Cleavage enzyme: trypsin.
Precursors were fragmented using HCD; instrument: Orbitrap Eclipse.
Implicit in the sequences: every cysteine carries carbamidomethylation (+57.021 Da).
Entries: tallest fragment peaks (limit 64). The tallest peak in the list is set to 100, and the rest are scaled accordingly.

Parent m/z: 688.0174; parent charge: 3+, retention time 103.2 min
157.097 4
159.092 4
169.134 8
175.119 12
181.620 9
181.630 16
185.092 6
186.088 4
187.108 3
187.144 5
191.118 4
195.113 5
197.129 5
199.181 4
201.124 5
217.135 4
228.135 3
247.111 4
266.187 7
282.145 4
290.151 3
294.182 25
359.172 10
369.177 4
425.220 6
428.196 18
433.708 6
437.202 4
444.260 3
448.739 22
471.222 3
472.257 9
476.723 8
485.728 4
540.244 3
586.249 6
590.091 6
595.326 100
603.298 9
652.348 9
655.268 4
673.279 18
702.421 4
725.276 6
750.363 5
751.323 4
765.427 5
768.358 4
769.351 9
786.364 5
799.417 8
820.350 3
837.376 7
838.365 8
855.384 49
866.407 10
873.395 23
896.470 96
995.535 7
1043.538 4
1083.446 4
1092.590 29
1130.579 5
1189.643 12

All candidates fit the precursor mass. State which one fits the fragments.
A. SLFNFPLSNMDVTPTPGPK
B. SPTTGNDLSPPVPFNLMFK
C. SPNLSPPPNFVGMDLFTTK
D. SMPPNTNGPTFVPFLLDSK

B, SPTTGNDLSPPVPFNLMFK.

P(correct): 0.99
Interpreted peaks:
157.097,a2
169.134,PV-28 internal
185.092,b2
195.113,PP internal
197.129,PV internal
201.124,LS internal
228.135,NL internal
282.145,SPP internal
294.182,y2
359.172,PFN internal
369.177,b4-18
425.220,y3
448.739,y7^2+
471.222,PTTGN internal
472.257,PFNL internal
540.244,b6-18
586.249,PTTGND internal
595.326,y10^2+
603.298,PFNLM internal
652.348,y5
655.268,b7-18
673.279,b7
750.363,PFNLMF internal
768.358,b8-18
786.364,b8
799.417,y6
855.384,b9-18
873.395,b9
896.470,y7
995.535,y8
1092.590,y9
1189.643,y10